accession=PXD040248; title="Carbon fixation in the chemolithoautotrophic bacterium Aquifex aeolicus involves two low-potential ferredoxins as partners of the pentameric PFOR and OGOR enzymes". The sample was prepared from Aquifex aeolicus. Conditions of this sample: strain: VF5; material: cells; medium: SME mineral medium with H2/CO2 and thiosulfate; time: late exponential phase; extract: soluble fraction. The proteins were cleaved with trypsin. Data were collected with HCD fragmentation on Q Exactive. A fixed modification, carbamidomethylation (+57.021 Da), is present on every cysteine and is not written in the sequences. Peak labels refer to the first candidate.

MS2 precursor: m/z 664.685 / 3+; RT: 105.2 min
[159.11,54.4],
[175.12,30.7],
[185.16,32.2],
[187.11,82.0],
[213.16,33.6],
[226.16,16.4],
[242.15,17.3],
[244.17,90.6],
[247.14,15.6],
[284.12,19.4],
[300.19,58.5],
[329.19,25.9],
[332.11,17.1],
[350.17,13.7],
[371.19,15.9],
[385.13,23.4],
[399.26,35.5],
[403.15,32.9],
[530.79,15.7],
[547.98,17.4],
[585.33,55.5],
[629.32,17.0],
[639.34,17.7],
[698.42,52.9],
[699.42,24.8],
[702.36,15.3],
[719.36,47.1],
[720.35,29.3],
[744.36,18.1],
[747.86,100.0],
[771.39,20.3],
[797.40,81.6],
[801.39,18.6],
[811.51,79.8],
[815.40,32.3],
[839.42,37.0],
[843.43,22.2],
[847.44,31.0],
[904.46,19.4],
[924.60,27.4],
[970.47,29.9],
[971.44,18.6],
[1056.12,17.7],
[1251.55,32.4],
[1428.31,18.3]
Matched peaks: {"244.17": "y2 +PK", "702.36": "y6", "839.42": "y7 +H", "970.47": "y8 +M", "719.36": "y12++", "747.86": "y13++ +G", "797.40": "y14++ +V", "187.11": "b2 +SV", "300.19": "b3 +I", "399.26": "b4 +V", "226.16": "y2-H2O", "159.11": "a2", "185.16": "VI-CO internal", "213.16": "VI internal", "242.15": "LQ internal", "284.12": "GPE internal", "371.19": "ELQ internal"}
Match: SVIVVGPELQMHQCGLPK
Posterior probability: 99%
Chemical formula: C87H146N24O25S2; Monoisotopic mass: 1991.0332 Da; Explained intensity: 51%; Protein's organism: Aquifex aeolicus; Stretches of unproven order: S1-V2, P7-Q10, Q13-L16, P17-K18
Probable second peptide in the scan: ESDAILLGAVGGPK, charge 2, m/z 663.87; its peaks: b3 332.11, b4 403.15, y7 585.33, b6 629.32, y8 698.42, y9 811.51